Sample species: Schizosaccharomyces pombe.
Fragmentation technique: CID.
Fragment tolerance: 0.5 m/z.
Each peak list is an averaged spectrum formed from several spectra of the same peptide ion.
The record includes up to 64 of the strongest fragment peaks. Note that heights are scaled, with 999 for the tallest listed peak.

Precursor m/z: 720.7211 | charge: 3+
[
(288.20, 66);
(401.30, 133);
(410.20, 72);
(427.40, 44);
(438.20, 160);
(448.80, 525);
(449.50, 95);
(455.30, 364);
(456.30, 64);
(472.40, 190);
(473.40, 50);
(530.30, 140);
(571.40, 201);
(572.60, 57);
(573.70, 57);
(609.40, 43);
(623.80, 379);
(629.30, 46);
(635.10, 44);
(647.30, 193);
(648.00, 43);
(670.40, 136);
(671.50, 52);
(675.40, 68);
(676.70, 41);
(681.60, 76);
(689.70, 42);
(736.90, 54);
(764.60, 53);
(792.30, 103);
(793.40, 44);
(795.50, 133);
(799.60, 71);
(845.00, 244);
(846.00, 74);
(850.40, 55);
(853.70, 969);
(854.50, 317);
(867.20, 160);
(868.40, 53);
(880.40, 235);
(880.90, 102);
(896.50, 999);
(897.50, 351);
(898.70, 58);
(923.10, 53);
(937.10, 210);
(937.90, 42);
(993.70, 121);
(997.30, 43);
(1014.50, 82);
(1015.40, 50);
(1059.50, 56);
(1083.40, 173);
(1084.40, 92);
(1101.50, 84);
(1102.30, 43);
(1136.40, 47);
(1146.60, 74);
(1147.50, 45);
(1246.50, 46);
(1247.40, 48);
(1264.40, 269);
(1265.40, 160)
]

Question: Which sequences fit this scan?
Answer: VGANIPEWFSYPEVVAILR (prob. 99%)

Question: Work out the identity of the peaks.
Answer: 288.20 = y2 | 401.30 = y3 | 472.40 = y4 | 571.40 = y5 | 670.40 = y6 | 799.60 = y7 | 896.50 = y8 | 448.80 = y8++ | 1059.50 = y9 | 530.30 = y9++ | 1146.60 = y10 | 647.30 = y11++ | 853.70 = y14++ | 455.30 = b5 | 1014.50 = b9 | 1101.50 = b10 | 795.50 = b14++ | 845.00 = b15++ | 880.40 = b16++ | 937.10 = b17++ | 438.20 = b5-NH3 | 850.40 = b8-NH3 | 623.80 = b11-H2O++ | 736.90 = b13-H2O++ | 993.70 = b18++ or y17-H2O++ | 456.30 = b5 iso1 | 473.40 = y4 iso1 | 572.60 = y5 iso1 | 671.50 = y6 iso1 | 897.50 = y8 iso1 | 1015.40 = b9 iso1 | 1102.30 = b10 iso1 | 1147.50 = y10 iso1